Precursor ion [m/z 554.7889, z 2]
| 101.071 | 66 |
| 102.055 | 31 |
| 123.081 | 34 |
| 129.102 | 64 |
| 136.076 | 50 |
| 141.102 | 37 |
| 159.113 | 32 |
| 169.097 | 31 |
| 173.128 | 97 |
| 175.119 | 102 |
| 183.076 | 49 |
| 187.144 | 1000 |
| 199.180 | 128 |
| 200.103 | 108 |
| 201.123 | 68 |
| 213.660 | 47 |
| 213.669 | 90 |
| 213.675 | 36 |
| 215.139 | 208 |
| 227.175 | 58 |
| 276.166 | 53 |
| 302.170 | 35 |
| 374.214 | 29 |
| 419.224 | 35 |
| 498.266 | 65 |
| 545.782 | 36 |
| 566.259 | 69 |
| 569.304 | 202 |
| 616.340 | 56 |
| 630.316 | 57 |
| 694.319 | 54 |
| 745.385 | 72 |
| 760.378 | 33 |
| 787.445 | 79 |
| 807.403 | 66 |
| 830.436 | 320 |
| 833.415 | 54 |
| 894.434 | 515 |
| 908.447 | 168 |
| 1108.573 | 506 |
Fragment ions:
101.071: imm Q
129.102: y1-H2O
173.128: int. IS-CO
187.144: a2
201.123: int. IS
215.139: b2
302.170: b3
419.224: y4
545.782: p-H2O^2
566.259: y5
630.316: y6-CH4SO
694.319: y6
807.403: y7
830.436: y8-CH4SO
894.434: y8
1108.573: p
Assignment: TISLQM[+15.9949]GTNK 99%
Elemental formula: C45H81N13O17S
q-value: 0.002
Specificity: one end was not made by the enzyme
Residues whose order the peaks leave open: T1-I2, G7-K10

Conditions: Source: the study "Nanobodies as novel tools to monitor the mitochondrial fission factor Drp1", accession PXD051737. Sample organism: Homo sapiens. Sample details: strain: U2OS; material: cell lysate pull-down (bound fraction); extract: nanotrap immunoprecipitation. The protein sample was treated with trypsin for digestion. Recorded on Q Exactive HF. Fragments with a clear isotope pattern were recalculated as singly charged ions.